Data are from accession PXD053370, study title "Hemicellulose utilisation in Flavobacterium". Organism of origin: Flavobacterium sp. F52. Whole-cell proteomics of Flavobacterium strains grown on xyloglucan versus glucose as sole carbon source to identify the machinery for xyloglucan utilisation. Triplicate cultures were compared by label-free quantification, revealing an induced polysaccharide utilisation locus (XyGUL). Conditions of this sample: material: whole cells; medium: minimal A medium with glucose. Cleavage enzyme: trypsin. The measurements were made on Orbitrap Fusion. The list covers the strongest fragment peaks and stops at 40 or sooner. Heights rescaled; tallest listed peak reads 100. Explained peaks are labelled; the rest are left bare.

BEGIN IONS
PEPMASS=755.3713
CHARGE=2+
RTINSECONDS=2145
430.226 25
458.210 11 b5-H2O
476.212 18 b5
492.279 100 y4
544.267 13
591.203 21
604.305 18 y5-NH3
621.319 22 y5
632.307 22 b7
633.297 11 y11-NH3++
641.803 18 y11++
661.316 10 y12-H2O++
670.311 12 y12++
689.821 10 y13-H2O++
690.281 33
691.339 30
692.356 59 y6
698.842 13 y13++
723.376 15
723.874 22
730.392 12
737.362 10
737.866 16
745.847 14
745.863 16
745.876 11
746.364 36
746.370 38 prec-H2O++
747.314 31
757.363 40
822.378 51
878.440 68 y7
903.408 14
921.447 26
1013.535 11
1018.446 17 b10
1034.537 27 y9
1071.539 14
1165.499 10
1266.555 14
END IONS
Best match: LGGTM[Oxidation]GVWAEPFTK [99%]
Modifications: oxidation on M5
Elemental formula: C69H104N16O20S
Monoisotopic mass: 1508.7334 Da
Error: -3.5 ppm
Share of listed intensity explained: 49%
Order not shown by the fragments: T4-M5, G6-V7, P11-K14